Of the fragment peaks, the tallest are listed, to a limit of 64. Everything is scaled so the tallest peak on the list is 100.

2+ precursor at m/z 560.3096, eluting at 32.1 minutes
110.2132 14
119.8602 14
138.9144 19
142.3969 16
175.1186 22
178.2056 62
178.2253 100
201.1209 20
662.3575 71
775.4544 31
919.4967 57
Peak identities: y1 (175.1186) | b2 (201.1209) | y5 (662.3575) | y8 (919.4967)
Interpretation: VTGSLSSAK[+114.0429]R
Estimated probability: 90%
Modified residues: a diglycine remnant of ubiquitin on K9 | Chemical formula: C45H82N16O17 | Calculated mass: 1118.6044 Da | Error: +0.2 ppm | Matched intensity: 40% | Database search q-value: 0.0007 | Order not fixed by the main ion series: V1-T2, G3-L5, S6-K9

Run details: The sample originates from Homo sapiens. Sample details: strain: HEK293T; material: cells; genotype: mysterin ATPase mutant (K2426A/K2775A) overexpression; extract: K-ε-GG ubiquitin remnant peptide enrichment. Proteins were subjected to digestion with trypsin. The mass spectrometer used was Orbitrap Fusion Lumos, with HCD as the fragmentation method.